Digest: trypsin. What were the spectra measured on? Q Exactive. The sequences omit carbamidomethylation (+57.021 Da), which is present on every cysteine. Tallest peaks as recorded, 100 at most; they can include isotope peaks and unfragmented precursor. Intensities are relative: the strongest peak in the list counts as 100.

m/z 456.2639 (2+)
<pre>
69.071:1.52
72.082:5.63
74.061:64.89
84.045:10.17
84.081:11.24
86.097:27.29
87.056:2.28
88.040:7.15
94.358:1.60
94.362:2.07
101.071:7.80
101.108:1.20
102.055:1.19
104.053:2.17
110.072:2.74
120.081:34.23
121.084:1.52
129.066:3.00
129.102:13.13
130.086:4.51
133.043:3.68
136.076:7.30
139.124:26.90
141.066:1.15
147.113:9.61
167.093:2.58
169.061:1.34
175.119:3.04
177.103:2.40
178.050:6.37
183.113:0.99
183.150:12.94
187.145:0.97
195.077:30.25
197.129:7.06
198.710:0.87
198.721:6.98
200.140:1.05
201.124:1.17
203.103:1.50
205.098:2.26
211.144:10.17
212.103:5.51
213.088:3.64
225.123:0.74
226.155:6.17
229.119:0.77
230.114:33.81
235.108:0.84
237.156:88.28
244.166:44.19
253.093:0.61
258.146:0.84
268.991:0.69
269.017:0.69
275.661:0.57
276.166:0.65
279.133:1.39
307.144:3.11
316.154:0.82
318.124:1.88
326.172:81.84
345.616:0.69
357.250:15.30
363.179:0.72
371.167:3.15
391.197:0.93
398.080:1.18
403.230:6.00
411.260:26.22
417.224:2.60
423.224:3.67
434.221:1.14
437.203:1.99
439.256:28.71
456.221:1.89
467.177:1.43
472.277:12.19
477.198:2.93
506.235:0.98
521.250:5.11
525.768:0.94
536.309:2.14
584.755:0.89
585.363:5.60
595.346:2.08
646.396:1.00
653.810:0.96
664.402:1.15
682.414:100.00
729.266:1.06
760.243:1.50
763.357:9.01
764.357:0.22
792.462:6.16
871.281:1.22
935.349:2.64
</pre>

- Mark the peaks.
  147.113: y1, 244.166: y2, 357.250: y3, 472.277: y4, 585.363: y5, 682.414: y6, 230.114: b2, 129.102: y1-H2O, 130.086: y1-NH3, 226.155: y2-H2O, 664.402: y6-H2O, 792.462: y7-H2O, 212.103: b2-H2O, 213.088: b2-NH3, 423.224: b4-NH3, 74.061: a1, 326.172: int. PID, 439.256: int. PIDL, 536.309: int. PIDLP, 84.045: immonium Q-NH3, 84.081: immonium K-NH3, 86.097: immonium L/I, 88.040: immonium D, 101.071: immonium Q, 101.108: immonium K

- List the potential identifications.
  TQPIDLPK, probability 99%

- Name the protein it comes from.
  Phospho-sugar mutase (pgcA, A0A0B7H150, Treponema phagedenis), residues 517 to 524.

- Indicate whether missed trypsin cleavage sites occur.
  None were missed.

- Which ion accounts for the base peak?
  The ion observed at m/z 682.414 is y6. It represents the last 6 residues (PIDLPK), charge 1+.

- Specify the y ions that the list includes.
  y1, y2, y3, y4, y5 and y6.